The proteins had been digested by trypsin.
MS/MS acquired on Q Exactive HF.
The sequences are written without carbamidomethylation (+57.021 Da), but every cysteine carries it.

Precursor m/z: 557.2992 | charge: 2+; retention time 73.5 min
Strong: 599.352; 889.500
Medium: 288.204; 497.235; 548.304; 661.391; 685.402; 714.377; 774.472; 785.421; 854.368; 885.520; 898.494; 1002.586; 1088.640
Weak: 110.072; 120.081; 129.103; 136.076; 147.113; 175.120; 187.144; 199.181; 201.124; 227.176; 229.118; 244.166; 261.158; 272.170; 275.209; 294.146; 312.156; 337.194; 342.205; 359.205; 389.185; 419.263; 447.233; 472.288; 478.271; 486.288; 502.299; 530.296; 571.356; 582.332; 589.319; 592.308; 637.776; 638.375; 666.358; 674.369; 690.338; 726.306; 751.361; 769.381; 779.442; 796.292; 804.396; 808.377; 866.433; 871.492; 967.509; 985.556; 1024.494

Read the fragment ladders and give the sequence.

Precursor record: m/z 557.2992 | charge 2+ | neutral mass 1112.584 Da.

Reading the y ions from the C-terminus, with water plus a proton (19.018) as the start:
y1 175.120: +156.102 = R
y2 288.204: +113.084 = L/I
y4 502.299: +214.095 = a gap that fits D + V (order open)
y5 599.352: +97.053 = P
y6 714.377: +115.025 = D
y7 785.421: +71.044 = A
y8 898.494: +113.073 = L/I
From the last y ion to the intact peptide (MH+): 215.10 = a gap that fits N + T, or Q + S (order open)

The steps fix <215.10>LADP<214.095>LR, where a mass stands for residues that they leave open. Each L may be isoleucine.

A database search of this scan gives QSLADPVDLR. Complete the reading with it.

215.10: QS, 215.091 by calculation
214.095: VD, 214.095 by calculation
The peptide's calculated mass is 1112.583 Da.

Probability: 99%
Matched peaks:
175.120: y1
288.204: y2
502.299: y4
599.352: y5
714.377: y6
785.421: y7
898.494: y8
582.332: y5-NH3
312.156: b3-NH3
497.235: b5-H2O
808.377: b8-H2O